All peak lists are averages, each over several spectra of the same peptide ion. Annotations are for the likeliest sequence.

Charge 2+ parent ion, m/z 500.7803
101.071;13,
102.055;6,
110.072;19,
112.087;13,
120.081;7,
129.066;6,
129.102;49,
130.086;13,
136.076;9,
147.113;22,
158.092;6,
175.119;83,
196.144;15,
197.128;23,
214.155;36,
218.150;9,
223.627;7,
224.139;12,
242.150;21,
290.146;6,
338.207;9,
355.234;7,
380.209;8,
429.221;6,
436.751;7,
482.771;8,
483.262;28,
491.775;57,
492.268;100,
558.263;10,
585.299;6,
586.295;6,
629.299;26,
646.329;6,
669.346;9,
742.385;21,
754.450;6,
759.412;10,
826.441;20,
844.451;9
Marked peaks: [(175.119, "y_1+"), (290.146, "y_2+"), (646.329, "y_5+"), (759.412, "y_6+"), (380.209, "y_6++"), (436.751, "y_7++"), (242.150, "b_2+"), (355.234, "b_3+"), (826.441, "b_7+"), (158.092, "y_1-NH3+"), (429.221, "y_3-NH3+"), (558.263, "y_4-NH3+"), (629.299, "y_5-NH3+"), (742.385, "y_6-NH3+"), (224.139, "b_2-H2O+"), (338.207, "b_3-NH3+"), (101.071, "a_1+"), (214.155, "a_2+"), (491.775, "parent-H2O++"), (492.268, "parent-NH3++"), (102.055, "immonium E"), (112.087, "immonium R-NH3")]
Peptide call: QLLAERDR
Match probability: 99%
Modified residues: none | Molecular formula: C41H73N15O14 | Calculated monoisotopic mass: 999.5461 Da | Share of listed intensity explained: 66% | Bond coverage: 5 of 7 | Organism: Escherichia coli

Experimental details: Sample organism: Escherichia coli. Fragmentation mode: HCD.